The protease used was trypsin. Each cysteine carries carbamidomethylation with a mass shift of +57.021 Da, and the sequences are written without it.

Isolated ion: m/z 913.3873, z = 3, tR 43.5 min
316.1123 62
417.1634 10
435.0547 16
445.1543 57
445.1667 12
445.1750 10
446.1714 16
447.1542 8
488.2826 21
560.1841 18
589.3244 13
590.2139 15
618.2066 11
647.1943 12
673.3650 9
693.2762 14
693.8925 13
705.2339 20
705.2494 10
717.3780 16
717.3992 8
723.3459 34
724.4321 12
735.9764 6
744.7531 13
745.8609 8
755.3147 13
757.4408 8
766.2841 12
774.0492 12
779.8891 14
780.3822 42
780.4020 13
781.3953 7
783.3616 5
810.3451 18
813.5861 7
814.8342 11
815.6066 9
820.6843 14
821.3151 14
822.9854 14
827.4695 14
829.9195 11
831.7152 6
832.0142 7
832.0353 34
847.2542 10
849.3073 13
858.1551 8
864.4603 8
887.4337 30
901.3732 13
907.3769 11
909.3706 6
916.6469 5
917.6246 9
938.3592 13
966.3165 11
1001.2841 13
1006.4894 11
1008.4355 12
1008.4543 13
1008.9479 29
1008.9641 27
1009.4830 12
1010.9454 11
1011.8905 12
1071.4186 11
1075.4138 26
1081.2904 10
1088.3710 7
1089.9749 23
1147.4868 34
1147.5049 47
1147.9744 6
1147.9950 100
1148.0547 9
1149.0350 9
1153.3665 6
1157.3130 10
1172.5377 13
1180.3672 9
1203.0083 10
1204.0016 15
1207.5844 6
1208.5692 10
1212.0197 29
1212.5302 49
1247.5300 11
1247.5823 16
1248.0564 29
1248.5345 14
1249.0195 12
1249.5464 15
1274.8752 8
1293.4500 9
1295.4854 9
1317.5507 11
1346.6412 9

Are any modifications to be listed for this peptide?
Yes. Modification entry: phosphorylation on Y7.

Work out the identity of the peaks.
y4 488.28 | y5 589.32 | y6 717.40 | y7 864.46 | y10 1207.58 | y12^2 723.35 | y13^2 779.89 | y16^2 1008.45 | y17^2 1089.97 | y18^2 1147.49 | y19^2 1212.02 | y20^2 1247.53 | b3 316.11 | b4 445.15 | b5 560.18 | b8 1081.29 | b9 1180.37 | b10 1293.45 | b12^2 766.28 | b17^2 1075.41 | y19-H2O^2 1203.01 | b6-H2O 705.23 | a4 417.16 | precursor-H2O^3 907.38 | y16^2 iso1 1008.95 | y16^2 iso1 1008.96 | y19^2 iso1 1212.53

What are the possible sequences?
DEAEDYY[Phospho]DVITHPMDFQTVQNK, probability 95%

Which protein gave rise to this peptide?
Tyrosine-protein kinase BAZ1B (BAZ1B, Q9UIG0), residues 1371 to 1392.

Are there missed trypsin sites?
None were missed.

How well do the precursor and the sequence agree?
We calculate m/z 913.3824, so the error is +5.3 ppm.

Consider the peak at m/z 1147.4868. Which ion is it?
m/z 1147.4868, ion y18^2, the last 18 residues (DYYDVITHPMDFQTVQNK), charge 2+.